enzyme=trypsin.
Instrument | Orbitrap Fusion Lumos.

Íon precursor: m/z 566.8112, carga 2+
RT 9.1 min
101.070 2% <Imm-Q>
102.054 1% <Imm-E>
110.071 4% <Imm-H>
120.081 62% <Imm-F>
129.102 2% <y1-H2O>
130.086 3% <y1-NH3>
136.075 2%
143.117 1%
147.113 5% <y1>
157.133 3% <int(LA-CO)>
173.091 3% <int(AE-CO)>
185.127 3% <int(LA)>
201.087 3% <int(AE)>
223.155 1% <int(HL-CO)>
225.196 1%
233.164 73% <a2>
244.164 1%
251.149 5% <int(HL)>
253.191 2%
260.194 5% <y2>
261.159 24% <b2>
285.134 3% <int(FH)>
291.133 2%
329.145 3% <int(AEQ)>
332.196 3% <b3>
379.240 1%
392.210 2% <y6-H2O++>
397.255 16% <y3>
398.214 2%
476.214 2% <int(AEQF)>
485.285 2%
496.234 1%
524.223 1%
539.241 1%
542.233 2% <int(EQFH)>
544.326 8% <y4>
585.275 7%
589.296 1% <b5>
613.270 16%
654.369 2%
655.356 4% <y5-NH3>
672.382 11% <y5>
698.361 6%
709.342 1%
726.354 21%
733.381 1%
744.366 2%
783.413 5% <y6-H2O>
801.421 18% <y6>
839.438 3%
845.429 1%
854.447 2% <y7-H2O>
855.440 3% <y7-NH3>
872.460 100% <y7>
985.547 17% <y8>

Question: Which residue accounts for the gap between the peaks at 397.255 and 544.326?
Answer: The observed gap, 147.071, agrees with the residue mass of phenylalanine (F), 147.068.

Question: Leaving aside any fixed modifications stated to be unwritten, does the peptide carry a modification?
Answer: No, nothing to report.

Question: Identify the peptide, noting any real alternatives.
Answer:
1) FLAEQFHLK, firm

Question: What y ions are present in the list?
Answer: y1, y2, y3, y4, y5, y6, y7 and y8.